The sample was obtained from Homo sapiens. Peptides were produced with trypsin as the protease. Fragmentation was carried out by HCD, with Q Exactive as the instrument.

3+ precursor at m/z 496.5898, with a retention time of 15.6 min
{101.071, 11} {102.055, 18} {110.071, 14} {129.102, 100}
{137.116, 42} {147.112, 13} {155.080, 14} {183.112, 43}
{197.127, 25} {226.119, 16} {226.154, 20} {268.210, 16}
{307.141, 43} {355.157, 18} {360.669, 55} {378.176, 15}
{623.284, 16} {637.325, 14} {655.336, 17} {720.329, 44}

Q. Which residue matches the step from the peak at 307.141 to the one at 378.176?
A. The separation is 71.035, consistent with alanine (A) at residue mass 71.037.

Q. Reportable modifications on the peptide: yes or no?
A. Yes, modified as follows: carbamidomethylation on C14.

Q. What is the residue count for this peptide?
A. Length: 15 residues.

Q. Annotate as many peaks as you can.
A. y1-H2O = 129.102 | y7^2 = 360.669 | y7 = 720.329 | y2 = 307.141 | int PK = 226.154 | b7 = 655.336 | y6 = 623.284 | y3 = 378.176 | b2 = 155.080 | b7-H2O = 637.325 | y1 = 147.112

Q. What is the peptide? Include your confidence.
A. GPKPTSSLPGTSAC[Carbamidomethyl]K
Probability: 99%

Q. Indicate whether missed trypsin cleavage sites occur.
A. None.